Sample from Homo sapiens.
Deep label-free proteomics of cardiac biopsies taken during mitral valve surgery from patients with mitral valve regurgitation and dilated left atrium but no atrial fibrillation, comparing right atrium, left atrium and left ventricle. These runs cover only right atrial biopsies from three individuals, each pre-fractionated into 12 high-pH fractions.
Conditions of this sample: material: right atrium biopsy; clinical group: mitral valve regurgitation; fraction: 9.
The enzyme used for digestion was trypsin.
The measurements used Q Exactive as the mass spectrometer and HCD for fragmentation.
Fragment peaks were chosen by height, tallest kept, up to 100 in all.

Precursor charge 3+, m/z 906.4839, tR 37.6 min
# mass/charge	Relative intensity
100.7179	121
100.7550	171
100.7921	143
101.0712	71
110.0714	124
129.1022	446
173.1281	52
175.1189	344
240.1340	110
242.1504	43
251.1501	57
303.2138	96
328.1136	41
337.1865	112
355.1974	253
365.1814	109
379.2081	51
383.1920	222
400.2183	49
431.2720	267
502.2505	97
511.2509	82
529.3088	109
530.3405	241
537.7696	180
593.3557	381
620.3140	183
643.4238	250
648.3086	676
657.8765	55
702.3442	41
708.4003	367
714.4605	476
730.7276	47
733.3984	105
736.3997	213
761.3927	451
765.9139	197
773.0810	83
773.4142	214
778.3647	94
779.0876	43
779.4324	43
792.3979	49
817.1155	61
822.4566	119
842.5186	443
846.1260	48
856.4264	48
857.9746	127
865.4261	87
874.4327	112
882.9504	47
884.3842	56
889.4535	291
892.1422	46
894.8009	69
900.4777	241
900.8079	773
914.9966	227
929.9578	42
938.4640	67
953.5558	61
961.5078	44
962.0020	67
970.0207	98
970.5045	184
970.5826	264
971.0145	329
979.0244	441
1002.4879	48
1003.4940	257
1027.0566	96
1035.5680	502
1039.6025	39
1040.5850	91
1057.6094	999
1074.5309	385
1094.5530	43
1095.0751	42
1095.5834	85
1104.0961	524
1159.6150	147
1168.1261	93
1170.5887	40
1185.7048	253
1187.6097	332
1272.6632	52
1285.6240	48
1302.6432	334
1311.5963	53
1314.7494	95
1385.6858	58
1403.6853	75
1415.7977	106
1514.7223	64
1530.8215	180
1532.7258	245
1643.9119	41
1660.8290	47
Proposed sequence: [Gln->pyro-Glu]-QASIQHIQNAIDTEKSQQALVQKR (high)
PTMs: cyclisation to pyroglutamate on the N-terminus | Theoretical neutral mass: 2716.4256 Da | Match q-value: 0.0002 | Organism: Homo sapiens
Annotated peaks: 175.1189: y1 +R, 303.2138: y2 +K, 431.2720: y3 +Q, 530.3405: y4 +V, 643.4238: y5 +L, 714.4605: y6 +A, 842.5186: y7 +Q, 970.5826: y8 +Q, 1057.6094: y9 +S, 529.3088: y9^2, 1185.7048: y10 +K, 593.3557: y10^2, 1314.7494: y11 +E, 657.8765: y11^2, 1415.7977: y12 +T, 708.4003: y12^2, 1530.8215: y13 +D, 765.9139: y13^2, 1643.9119: y14 +I, 822.4566: y14^2, 857.9746: y15^2 +A, 914.9966: y16^2 +N, 979.0244: y17^2 +Q, 1035.5680: y18^2 +I, 1104.0961: y19^2 +H, 1168.1261: y20^2 +Q, 383.1920: b4, 511.2509: b5 +Q, 648.3086: b6 +H, 761.3927: b7 +I, 889.4535: b8 +Q, 1003.4940: b9 +N, 502.2505: b9^2, 1074.5309: b10 +A, 537.7696: b10^2, 1187.6097: b11 +I, 1302.6432: b12 +D, 1403.6853: b13 +T, 702.3442: b13^2, 1532.7258: b14 +E, 1660.8290: b15 +K, 874.4327: b16^2 +S, 938.4640: b17^2 +Q, 1002.4879: b18^2 +Q, 1094.5530: b20^2 +AL, 953.5558: y8-NH3, 1039.6025: y9-H2O, 1040.5850: y9-NH3, 970.0207: y17-H2O^2, 970.5045: y17-NH3^2, 1027.0566: y18-NH3^2, 1095.5834: y19-NH3^2, 1159.6150: y20-NH3^2, 365.1814: b4-H2O, 1170.5887: b11-NH3, 1285.6240: b12-NH3, 1385.6858: b13-H2O, 1514.7223: b14-H2O, 865.4261: b16-H2O^2, 929.9578: b17-NH3^2, 355.1974: a4, 620.3140: a6, 733.3984: a7, 900.4777: parent-H2O^3, 900.8079: parent-NH3^3, 242.1504: int(IQ), 251.1501: int(HI), 379.2081: int(IQH), 400.2183: int(ASIQ), 101.0712: immonium Q, 110.0714: immonium H, 971.0145: y17-NH3^2 isotope